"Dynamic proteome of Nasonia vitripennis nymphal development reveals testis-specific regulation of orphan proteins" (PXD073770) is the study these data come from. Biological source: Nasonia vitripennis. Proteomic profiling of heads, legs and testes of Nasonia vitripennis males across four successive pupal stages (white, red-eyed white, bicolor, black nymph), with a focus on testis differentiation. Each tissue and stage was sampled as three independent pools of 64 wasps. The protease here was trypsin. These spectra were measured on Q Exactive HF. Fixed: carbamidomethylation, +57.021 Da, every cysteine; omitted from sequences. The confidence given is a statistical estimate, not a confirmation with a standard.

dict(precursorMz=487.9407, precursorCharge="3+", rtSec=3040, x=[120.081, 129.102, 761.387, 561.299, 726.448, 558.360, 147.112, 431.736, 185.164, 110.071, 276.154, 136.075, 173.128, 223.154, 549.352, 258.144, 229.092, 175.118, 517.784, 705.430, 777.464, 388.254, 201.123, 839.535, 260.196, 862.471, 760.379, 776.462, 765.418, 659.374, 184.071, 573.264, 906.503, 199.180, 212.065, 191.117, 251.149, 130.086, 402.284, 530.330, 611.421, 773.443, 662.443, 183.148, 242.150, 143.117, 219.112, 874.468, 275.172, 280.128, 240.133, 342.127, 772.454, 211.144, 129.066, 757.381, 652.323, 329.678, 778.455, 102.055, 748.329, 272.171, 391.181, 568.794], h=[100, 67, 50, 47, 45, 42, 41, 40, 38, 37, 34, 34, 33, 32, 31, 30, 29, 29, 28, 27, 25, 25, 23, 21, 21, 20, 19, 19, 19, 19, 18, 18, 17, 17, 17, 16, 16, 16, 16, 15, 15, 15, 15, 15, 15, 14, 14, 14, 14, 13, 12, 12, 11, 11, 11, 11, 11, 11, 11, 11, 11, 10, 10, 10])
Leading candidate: NQKDSIAFAVLQK (very high)
Mods: none | Chemical formula: C65H108N18O20 | Theoretical neutral mass: 1460.7987 Da | Precursor error: +1.1 ppm | Explained intensity: 27% | Bond coverage: 7 of 12 | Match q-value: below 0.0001 | Protein match: Cytochrome b-c1 complex subunit 2, mitochondrial (100124277, A0A7M6UFT2) | Position in protein: 271-283 | Organism: Nasonia vitripennis | Precursor neutral mass: 1460.800 Da | Order taken from the database: N1-S5, A9-V10
Matched peaks: 147.11 = y1; 275.17 = y2; 388.25 = y3; 558.36 = y5; 705.43 = y6; 776.46 = y7; 573.26 = b5; 757.38 = b7; 129.10 = y1-H2O; 130.09 = y1-NH3; 258.14 = y2-NH3; 120.08 = immonium F
Likely also present: NNLSGAEDLFVRK (3+), giving 229.09 = b2; 402.28 = y3; 549.35 = y4; 777.46 = y6; 906.50 = y7